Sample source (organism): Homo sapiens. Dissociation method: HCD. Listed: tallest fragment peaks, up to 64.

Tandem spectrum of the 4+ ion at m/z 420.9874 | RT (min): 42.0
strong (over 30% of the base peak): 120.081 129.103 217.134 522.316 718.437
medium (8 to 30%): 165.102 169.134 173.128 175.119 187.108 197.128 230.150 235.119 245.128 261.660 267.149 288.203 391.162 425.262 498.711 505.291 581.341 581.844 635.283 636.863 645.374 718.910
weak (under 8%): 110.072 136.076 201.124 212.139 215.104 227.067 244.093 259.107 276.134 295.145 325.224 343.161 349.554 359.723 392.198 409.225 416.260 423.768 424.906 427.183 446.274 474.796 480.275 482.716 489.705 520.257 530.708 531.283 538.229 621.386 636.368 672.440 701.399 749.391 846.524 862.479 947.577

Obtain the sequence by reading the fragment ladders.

Precursor m/z 420.9874 at 4+ works out to 1679.920 Da neutral mass.

y series | from C-terminus | start H2O + H+ (19.018):
y1 175.119: +156.101 = R
y2 288.203: +113.084 = L/I
y3 425.262: +137.059 = H
y4 522.316: +97.054 = P
y5 621.386: +99.070 = V
y6 718.437: +97.051 = P
y7 846.524: +128.087 = K
y8 947.577: +101.053 = T
MH+ - last y ion: 733.35 = a gap, left open

The b series is read from the N-terminus and starts from a proton (1.007):
b2 245.128: +244.121 = a gap consistent with F + P, or L/I + M
b3 392.198: +147.070 = F
b4 520.257: +128.059 = Q
b5 635.283: +115.026 = D

Between the cleavages of b 635.283 and y 947.577, by the precursor mass: 99.08 = V

Putting the steps together: {244.121}FQDVTKPVPHLR. This is not a full sequence. Each L may be isoleucine.

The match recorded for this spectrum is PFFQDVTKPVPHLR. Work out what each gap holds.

- PF: calculated 244.121, observed 244.121
Calculated mass 1679.915 Da; observed 1679.920 Da.

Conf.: 99%
Fragment annotation:
  110.072 immonium H
  120.081 immonium F
  169.134 int. PV-CO
  173.128 int. VT-CO
  175.119 y1
  187.108 int. DV-CO
  197.128 int. PV
  201.124 int. VT
  212.139 int. TK-H2O
  215.104 int. DV
  217.134 a2
  230.150 int. TK
  235.119 int. PH
  244.093 int. QD
  245.128 b2
  261.660 y4 2+
  267.149 int. FF-CO
  276.134 int. FQ
  288.203 y2
  295.145 int. FF
  325.224 int. KPV
  343.161 int. QDV
  349.554 y9 3+
  359.723 y6 2+
  391.162 int. FQD
  392.198 b3
  423.768 y7 2+
  425.262 y3
  505.291 y4-NH3
  520.257 b4
  522.316 y4
  538.229 int. FFQD
  581.341 y10 2+
  581.844 y10 2+ iso1
  621.386 y5
  635.283 b5
  636.368 y11-H2O 2+
  636.863 y11-NH3 2+
  645.374 y11 2+
  718.437 y6
  718.910 y12 2+
  846.524 y7
  947.577 y8